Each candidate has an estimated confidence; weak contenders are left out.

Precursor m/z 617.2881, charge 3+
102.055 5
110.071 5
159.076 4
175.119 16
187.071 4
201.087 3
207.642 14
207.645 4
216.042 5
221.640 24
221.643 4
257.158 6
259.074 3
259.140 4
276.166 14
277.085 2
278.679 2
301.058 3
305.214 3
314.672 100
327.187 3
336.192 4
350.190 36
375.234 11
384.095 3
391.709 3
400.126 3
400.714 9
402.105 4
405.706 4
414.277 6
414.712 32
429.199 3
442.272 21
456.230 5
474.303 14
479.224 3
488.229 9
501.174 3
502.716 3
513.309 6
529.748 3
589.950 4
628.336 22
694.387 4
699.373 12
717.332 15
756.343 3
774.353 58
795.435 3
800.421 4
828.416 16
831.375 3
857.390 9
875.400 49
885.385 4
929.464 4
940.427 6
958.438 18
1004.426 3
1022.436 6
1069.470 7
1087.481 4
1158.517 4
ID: [TMTpro]-HADAEM[Oxidation]TGY[Phospho]VVTR (99%)
PTMs: a TMTpro tag on the N-terminus, oxidation on M6 and phosphorylation on Y9
Molecular formula: C69[13C]7H122N19[15N]2O28PS
Calculated mass: 1848.8402 Da
Intensity explained: 88%
Bond coverage: 12 of 12
Protein's organism: Homo sapiens
Marked peaks: 175.12: y1, 276.17: y2, 375.23: y3, 474.30: y4, 717.33: y5, 774.35: y6, 875.40: y7, 1022.44: y8, 442.27: b1, 221.64: b1(2+), 513.31: b2, 257.16: b2(2+), 628.34: b3, 314.67: b3(2+), 699.37: b4, 350.19: b4(2+), 828.42: b5, 414.71: b5(2+), 488.23: b6(2+), 259.14: y2-NH3, 756.34: y6-H2O, 857.39: y7-H2O, 429.20: y7-H2O(2+), 958.44: y8-CH4SO, 1004.43: y8-H2O, 502.72: y8-H2O(2+), 1087.48: y9-CH4SO, 1158.52: y10-CH4SO, 405.71: b5-H2O(2+), 479.22: b6-H2O(2+), 529.75: b7-H2O(2+), 414.28: a1, 800.42: a5, 159.08: internal TG, 187.07: internal AD, 201.09: internal AE, 259.07: internal EM[Oxidation]-H2O, 277.09: internal EM[Oxidation], 301.06: internal GY[Phospho], 384.10: internal TGY[Phospho]-H2O, 400.13: internal GY[Phospho]V, 402.11: internal TGY[Phospho], 501.17: internal TGY[Phospho]V, 102.06: immonium E, 110.07: immonium H, 216.04: immonium Y(ph), 305.21: intact tag

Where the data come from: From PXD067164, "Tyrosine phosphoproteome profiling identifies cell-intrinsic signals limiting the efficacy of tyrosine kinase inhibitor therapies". Taxon: Homo sapiens. Experimental condition: material: cultured cancer cells; medium: RPMI-1640 with 10% FBS; extract: phosphotyrosine peptide immunoprecipitation then Fe-NTA enrichment. Proteins were subjected to digestion with trypsin. Run on Orbitrap Exploris 480, fragmented with HCD.